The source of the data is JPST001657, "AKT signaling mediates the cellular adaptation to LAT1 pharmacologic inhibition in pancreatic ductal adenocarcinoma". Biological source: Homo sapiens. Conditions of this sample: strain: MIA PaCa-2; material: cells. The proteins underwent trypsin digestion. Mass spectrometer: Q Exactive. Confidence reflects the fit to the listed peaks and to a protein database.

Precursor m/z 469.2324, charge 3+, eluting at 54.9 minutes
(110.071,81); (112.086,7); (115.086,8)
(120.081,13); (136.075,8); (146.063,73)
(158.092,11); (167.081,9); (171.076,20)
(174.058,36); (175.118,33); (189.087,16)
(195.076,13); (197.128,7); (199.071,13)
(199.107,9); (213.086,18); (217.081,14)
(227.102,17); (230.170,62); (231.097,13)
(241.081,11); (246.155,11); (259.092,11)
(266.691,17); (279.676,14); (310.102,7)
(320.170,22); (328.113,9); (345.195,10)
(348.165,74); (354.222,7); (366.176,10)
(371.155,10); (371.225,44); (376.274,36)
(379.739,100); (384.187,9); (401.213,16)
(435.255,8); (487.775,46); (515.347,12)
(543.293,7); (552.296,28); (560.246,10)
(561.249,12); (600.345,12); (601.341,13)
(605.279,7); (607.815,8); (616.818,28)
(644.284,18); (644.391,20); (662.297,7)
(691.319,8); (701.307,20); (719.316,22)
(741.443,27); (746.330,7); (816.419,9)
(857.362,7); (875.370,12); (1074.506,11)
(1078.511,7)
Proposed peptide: (ac)-MEESEPERK(tmt) - very high, 99%
Modified residues: acetylation on the N-terminus and a TMT 6/10/11-plex tag on K9
Formula: C55[13C]4H97N14[15N]O22S
Theoretical neutral mass: 1404.6758 Da
Mass error: -0.3 ppm
Bond coverage: 6 of 8
Taxon: Homo sapiens
Observed mass: 1404.675 Da
Stretches of unproven order: S4-E5, P6-E7
Peak identities: 112.086 imm. R-17 | 146.063 a1 | 174.058 b1 | 230.170 tag ion | 266.691 y2^2 | 371.225 y4-17^2 | 376.274 y1 | 379.739 y4^2 | 435.255 y5-18^2 | 487.775 y6^2 | 515.347 y2-17 | 543.293 y7-18^2 | 552.296 y7^2 | 607.815 y8-18^2 | 616.818 y8^2 | 644.391 y3-17 | 741.443 y4-17